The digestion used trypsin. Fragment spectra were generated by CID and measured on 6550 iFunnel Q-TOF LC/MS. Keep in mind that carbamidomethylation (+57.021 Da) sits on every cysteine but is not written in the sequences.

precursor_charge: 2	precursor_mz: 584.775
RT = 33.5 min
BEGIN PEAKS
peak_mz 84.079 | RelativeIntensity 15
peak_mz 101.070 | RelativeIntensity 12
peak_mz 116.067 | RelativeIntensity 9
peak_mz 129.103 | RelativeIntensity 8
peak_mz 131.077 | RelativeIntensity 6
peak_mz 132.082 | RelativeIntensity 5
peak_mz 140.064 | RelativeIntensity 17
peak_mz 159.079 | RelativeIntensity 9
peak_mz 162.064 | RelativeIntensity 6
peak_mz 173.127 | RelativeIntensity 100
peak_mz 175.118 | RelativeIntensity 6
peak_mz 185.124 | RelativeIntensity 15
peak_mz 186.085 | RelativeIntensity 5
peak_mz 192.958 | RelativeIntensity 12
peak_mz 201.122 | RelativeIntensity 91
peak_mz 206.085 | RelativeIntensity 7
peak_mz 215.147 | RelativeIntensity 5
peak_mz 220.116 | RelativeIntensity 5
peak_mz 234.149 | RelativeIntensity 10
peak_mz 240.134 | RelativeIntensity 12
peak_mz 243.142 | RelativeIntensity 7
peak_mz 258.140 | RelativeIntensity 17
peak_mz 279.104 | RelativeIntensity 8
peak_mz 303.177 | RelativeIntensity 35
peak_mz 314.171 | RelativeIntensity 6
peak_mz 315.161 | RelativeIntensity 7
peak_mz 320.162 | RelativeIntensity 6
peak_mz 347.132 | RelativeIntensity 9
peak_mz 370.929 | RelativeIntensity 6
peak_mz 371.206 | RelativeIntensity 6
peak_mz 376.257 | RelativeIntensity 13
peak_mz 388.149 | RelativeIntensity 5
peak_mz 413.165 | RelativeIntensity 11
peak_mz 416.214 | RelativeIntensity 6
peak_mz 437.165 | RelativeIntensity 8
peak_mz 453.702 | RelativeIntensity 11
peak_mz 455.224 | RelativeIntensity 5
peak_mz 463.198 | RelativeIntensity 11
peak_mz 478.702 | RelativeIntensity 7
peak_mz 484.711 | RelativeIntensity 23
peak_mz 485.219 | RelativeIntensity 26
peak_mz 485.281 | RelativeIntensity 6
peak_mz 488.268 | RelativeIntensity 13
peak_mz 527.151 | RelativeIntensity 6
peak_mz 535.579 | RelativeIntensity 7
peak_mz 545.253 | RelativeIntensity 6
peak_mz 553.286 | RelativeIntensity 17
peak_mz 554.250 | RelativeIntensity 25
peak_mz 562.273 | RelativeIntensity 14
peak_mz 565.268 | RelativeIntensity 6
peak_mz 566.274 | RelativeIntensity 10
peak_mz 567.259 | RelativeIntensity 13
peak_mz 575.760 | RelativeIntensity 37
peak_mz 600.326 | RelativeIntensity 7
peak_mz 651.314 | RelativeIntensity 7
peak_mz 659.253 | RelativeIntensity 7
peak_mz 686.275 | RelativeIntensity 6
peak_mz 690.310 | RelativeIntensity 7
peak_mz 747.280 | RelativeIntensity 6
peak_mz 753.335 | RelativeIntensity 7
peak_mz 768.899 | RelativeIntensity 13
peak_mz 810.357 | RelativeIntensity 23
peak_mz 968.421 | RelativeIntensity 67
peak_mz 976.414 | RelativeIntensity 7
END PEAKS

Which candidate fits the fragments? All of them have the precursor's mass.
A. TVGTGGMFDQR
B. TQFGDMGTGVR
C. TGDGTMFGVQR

A, i.e. TVGTGGMFDQR.

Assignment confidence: secure, 99%
Annotated peaks: 173.127 = a2; 201.122 = b2; 968.421 = y9; 575.760 = precursor-H2O²⁺; 303.177 = y2; 810.357 = y7; 484.711 = y9²⁺; 258.140 = b3; 240.134 = b3-H2O; 101.070 = imm(Q); 753.335 = y6; 976.414 = b10-H2O; 416.214 = b5; 175.118 = y1; 565.268 = y4; 455.224 = b6-H2O